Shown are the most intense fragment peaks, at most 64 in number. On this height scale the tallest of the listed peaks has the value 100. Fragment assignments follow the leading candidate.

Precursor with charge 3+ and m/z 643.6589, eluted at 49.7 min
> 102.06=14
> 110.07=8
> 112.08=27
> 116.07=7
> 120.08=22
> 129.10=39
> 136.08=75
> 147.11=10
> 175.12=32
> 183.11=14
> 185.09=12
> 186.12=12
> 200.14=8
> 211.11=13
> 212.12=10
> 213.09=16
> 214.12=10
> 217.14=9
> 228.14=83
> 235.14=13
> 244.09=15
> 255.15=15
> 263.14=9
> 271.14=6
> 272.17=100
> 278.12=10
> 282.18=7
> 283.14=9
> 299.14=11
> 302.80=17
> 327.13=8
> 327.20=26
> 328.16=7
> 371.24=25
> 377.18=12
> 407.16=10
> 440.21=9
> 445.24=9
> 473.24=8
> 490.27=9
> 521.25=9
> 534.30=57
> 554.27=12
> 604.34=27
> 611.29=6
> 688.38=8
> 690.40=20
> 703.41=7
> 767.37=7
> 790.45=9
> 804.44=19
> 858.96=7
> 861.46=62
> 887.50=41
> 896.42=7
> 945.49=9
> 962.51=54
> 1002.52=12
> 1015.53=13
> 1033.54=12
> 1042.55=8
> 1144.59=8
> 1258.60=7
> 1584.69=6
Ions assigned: y1 = 175.12; y2 = 272.17; y3 = 371.24; y3++ = 186.12; y4 = 534.30; y5 = 690.40; y6 = 804.44; y7 = 861.46; y8 = 962.51; y9 = 1033.54; b2 = 228.14; b3 = 327.20; b4 = 490.27; b6 = 767.37; b7 = 896.42; y2-NH3 = 255.15; y8-NH3 = 945.49; y9-H2O = 1015.53; y10-H2O = 1144.59; b2-NH3 = 211.11; b4-NH3 = 473.24; a2 = 200.14; internal NV = 214.12; internal VY-CO = 235.14; internal NE = 244.09; internal VY = 263.14; internal YN = 278.12; internal YY-CO = 299.14; internal YY = 327.13; internal GNK[Formyl] = 328.16; internal NVY = 377.18; internal YNE = 407.16; E immonium = 102.06; Y immonium = 136.08
Hits:
1. INVYYNEATGNK[Formyl]YVPR [0.90]
Precursor error: +6.2 ppm | Share of listed intensity explained: 67% | Cleavages seen: 13 of 15 | Order not shown by the fragments: I1-N2, Y5-N6

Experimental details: Species in the dataset: Mus musculus and Rattus norvegicus. Cleaved with trypsin. Fragmentation mode: HCD.